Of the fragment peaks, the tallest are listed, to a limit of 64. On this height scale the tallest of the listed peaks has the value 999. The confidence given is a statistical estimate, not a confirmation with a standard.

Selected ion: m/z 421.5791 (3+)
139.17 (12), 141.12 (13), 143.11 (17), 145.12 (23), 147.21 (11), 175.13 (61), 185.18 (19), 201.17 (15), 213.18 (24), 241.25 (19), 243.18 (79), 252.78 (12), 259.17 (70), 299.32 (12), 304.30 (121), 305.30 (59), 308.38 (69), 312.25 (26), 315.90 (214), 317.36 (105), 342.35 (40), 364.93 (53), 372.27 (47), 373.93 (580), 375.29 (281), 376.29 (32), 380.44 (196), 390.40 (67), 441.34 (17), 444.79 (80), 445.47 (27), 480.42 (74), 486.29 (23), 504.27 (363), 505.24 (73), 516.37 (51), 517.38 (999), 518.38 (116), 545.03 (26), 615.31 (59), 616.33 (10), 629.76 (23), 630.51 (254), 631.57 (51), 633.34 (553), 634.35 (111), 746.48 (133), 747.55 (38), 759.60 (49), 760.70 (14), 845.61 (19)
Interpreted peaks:
y1 +R 175.13
y2 +E 304.30
y3 +A 375.29
y4 +E 504.27
y5 +E 633.34
y5 2+ 317.36
y6 +I 746.48
y6 2+ 373.93
b2 +[+304.2054]-LV 517.38
b3 +I 630.51
b3 2+ 315.90
b4 +E 759.60
b4 2+ 380.44
b5 2+ +E 444.79
b6 2+ +A 480.42
b7 2+ +E 545.03
y4-H2O 486.29
y5-H2O 615.31
a1 390.40
y3 iso1 376.29
y4 iso1 505.24
b2 iso1 518.38
y5-H2O iso1 616.33
b3 iso1 631.57
y5 iso1 634.35
y6 iso1 747.55
b4 iso1 760.70
Interpretation: [+304.2054]-LVIEEAER, near certain, 99%
Modified residues: an iTRAQ 8-plex tag on the N-terminus
Molecular formula: C48[13C]7H95N14[15N]O18
Theoretical neutral mass: 1261.7185 Da
Mass error: -2.4 ppm
From protein: T-complex protein 1 subunit delta (Cct4, Q7TPB1)
Location: 396-403
Neutral mass: 1261.715 Da

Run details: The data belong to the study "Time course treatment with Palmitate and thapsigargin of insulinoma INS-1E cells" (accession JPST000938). The sample analysed here came from Rattus rattus. Experimental condition: material: INS-1E insulinoma cells; strain: INS-1E. Protease for the digest: trypsin. Spectra were acquired by CID fragmentation; the instrument was LTQ Orbitrap Velos. Fragment masses are of low resolution, good to about 0.5 m/z.